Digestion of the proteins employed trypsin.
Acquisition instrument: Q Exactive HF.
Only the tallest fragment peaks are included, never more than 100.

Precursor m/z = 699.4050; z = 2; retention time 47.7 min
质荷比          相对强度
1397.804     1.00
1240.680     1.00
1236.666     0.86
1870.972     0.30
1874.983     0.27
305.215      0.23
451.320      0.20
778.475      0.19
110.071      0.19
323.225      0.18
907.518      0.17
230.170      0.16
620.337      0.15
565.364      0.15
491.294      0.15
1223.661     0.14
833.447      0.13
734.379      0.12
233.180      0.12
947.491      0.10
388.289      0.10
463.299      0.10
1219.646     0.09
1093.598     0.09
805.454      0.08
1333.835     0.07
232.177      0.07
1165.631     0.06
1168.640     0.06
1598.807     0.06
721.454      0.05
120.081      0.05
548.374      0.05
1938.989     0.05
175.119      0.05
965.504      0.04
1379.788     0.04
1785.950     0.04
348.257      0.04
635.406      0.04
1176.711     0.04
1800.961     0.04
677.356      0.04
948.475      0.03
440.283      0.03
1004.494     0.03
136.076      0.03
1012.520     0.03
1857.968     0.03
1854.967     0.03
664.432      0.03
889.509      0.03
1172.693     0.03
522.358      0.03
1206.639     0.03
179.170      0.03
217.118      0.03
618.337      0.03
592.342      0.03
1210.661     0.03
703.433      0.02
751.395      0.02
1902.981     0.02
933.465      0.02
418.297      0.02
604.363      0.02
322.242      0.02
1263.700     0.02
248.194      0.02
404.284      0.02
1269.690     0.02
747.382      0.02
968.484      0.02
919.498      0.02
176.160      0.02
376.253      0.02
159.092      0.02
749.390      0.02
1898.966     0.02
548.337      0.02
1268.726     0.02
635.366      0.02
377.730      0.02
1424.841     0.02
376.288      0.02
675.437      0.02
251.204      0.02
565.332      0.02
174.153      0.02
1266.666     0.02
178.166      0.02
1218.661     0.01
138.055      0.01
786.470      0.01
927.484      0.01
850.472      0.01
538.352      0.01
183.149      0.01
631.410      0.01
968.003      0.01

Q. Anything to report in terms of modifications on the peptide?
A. Yes, the peptide bears a TMTpro tag on the N-terminus and a TMTpro tag on K7.

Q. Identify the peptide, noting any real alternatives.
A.
1. (+304.21)-WEGGVNK(+304.21): 0.99

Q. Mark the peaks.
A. prec (1397.804) | intact tag (305.215) | y1 (451.320) | y5 (778.475) | y6 (907.518) | b2 (620.337) | y2 (565.364) | b1 (491.294) | b5 (833.447) | b4 (734.379) | b6 (947.491) | a1 (463.299) | a5 (805.454) | y4 (721.454) | b3 (677.356) | y3 (664.432) | y6-H2O (889.509) | a2 (592.342) | a6 (919.498) | Imm-W (159.092) | y2-NH3 (548.337)